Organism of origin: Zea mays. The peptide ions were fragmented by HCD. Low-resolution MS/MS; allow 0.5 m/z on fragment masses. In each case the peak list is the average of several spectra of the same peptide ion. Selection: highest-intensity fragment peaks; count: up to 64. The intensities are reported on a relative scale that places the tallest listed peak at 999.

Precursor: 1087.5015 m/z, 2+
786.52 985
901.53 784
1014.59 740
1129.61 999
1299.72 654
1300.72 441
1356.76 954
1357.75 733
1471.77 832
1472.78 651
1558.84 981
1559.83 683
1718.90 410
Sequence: IVDQC[+57.0215]SN[+0.9840]GGLDLDYETVFK
Match probability: 99%
Alternative assignments: none
Molecular formula: C94H144N22O35S; Calculated monoisotopic mass: 2172.9885 Da; Cleavages seen: 9 of 18
Ion assignments: {"y6": 786.52, "y7": 901.53, "y8": 1014.59, "y9": 1129.61, "y11": 1299.72, "y12": 1356.76, "y13": 1471.77, "y14": 1558.84, "y15": 1718.90, "y11 isotope": 1300.72, "y12 isotope": 1357.75, "y13 isotope": 1472.78, "y14 isotope": 1559.83}